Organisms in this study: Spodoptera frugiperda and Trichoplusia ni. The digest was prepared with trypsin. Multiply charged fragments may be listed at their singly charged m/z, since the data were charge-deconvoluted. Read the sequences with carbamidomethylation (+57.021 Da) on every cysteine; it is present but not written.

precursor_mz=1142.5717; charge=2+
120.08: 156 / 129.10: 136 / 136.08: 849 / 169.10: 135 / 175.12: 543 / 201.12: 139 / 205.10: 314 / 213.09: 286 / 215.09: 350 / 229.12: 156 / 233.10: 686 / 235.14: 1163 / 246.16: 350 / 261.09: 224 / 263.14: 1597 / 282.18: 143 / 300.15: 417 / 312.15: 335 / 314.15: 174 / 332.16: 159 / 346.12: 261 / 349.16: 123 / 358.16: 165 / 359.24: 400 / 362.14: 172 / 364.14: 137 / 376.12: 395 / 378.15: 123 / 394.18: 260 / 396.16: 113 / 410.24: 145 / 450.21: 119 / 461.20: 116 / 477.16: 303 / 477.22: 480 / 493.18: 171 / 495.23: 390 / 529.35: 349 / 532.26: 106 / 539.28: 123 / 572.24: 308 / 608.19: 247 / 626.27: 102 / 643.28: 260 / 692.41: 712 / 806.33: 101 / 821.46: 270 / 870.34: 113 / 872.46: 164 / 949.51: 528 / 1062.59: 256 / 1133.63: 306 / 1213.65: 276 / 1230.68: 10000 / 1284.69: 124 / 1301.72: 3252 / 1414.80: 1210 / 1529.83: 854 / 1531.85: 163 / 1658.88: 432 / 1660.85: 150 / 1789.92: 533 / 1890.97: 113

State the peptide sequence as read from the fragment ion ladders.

Charge 2+ and m/z 1142.5717 put the neutral mass of the precursor at 2283.129 Da.

y ladder, starting at 19.018 for water plus a proton, read from the C-terminus:
y1 175.12: +156.10 = R
y2 246.16: +71.04 = A
y3 359.24: +113.08 = L/I
y5 529.35: +170.11 = a gap that may be A + V, or G + L/I (this step gives no order)
y6 692.41: +163.06 = Y
y7 821.46: +129.05 = E
y8 949.51: +128.05 = Q
y9 1062.59: +113.08 = L/I
y10 1133.63: +71.04 = A
y11 1230.68: +97.05 = P
y12 1301.72: +71.04 = A
y13 1414.80: +113.08 = L/I
y14 1529.83: +115.03 = D
y15 1658.88: +129.05 = E
y16 1789.92: +131.04 = M
y17 1890.97: +101.05 = T
Gap between the last y ion and the whole peptide (MH+): 393.17 = a gap that this step does not resolve

From the N-terminus, the b series, with one proton (1.007) as its origin:
b2 263.14: +262.13 = a gap that may be V + Y (this step gives no order)
b3 394.18: +131.04 = M
b4 495.23: +101.05 = T
b5 626.27: +131.04 = M
b7 870.34: +244.07 = a gap that may be D + E, or M(+15.99) + P (this step gives no order)

So far the sequence reads {262.13}MTMEDLAPALQEY{170.11}LAR, with masses in place of the unread parts. Mass does not tell L from I, so L stands for either.

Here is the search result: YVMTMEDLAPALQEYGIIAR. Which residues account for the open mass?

YV weighs 262.132, for the gap of 262.13.
GI weighs 170.106, for the gap of 170.11.
Whole peptide: calculated 2283.128 Da, measured 2283.129.

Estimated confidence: 99%
Explained peaks:
- y(11), 1230.68
- y(12), 1301.72
- b(2), 263.14
- y(13), 1414.80
- a(2), 235.14
- y(14), 1529.83
- Imm-Y, 136.08
- y(6), 692.41
- MT internal, 233.10
- y(1), 175.12
- y(16), 1789.92
- y(8), 949.51
- b(4)-H2O, 477.22
- y(15), 1658.88
- DLA internal, 300.15
- y(3), 359.24
- MED internal, 376.12
- b(4), 495.23
- y(2), 246.16
- MT-H2O internal, 215.09
- y(5), 529.35
- MT-CO internal, 205.10
- y(10), 1133.63
- TMED internal, 477.16
- y(11)-NH3, 1213.65
- y(7), 821.46
- MTM-H2O internal, 346.12
- b(3), 394.18
- y(9), 1062.59
- ME internal, 261.09
- VMT-H2O internal, 314.15
- TME internal, 362.14
- MTME internal, 493.18
- EDL internal, 358.16
- VMT internal, 332.16
- DL internal, 229.12
- PALQ internal, 410.24
- LAP internal, 282.18
- DL-CO internal, 201.12
- MTM internal, 364.14
- AP internal, 169.10
- y(12)-NH3, 1284.69
- PALQE internal, 539.28
- b(7), 870.34
- y(17), 1890.97
- b(5), 626.27